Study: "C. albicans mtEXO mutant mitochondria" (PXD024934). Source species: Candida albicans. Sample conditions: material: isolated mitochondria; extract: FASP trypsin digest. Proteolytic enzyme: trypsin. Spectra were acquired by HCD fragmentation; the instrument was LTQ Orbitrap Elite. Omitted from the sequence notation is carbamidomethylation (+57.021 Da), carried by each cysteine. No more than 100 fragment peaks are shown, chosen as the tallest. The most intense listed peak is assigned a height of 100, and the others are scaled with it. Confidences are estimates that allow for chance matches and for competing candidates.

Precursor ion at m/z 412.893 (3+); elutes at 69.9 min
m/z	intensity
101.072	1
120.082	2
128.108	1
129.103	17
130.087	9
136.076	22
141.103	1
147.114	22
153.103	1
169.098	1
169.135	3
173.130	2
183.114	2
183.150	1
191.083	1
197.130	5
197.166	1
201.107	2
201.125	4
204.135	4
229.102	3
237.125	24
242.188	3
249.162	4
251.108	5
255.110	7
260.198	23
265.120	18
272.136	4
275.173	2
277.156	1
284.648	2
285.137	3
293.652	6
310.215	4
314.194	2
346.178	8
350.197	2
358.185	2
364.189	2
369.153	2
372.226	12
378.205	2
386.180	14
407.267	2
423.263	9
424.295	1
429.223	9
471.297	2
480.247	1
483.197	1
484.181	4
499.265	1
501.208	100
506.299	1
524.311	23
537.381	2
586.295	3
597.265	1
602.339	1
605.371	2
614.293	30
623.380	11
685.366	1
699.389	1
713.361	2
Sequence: DRNDLVTYLK
Estimated confidence: very high
Molecular formula: C54H89N15O18
Monoisotopic mass: 1235.6510 Da
Matched intensity: 83%
Cleavages seen: 8 of 9
Taxon: Candida albicans
Measured neutral mass: 1235.657 Da
Residues the ladder does not order: D1-R2
Peaks accounted for: [(147.114, "y1"), (260.198, "y2"), (423.263, "y3"), (524.311, "y4"), (623.380, "y5"), (272.136, "b2"), (386.180, "b3"), (501.208, "b4"), (251.108, "b4++"), (614.293, "b5"), (713.361, "b6"), (129.103, "y1-H2O"), (130.087, "y1-NH3"), (242.188, "y2-H2O"), (506.299, "y4-H2O"), (605.371, "y5-H2O"), (255.110, "b2-NH3"), (369.153, "b3-NH3"), (483.197, "b4-H2O"), (484.181, "b4-NH3"), (597.265, "b5-NH3"), (358.185, "a3"), (586.295, "a5"), (685.366, "a6"), (173.130, "VT-CO internal"), (183.114, "VT-H2O internal"), (201.125, "VT internal"), (237.125, "TY-CO internal"), (249.162, "YL-CO internal"), (265.120, "TY internal"), (277.156, "YL internal"), (346.178, "VTY-H2O internal"), (364.189, "VTY internal"), (378.205, "TYL internal"), (499.265, "RNDL internal"), (136.076, "immonium Y")]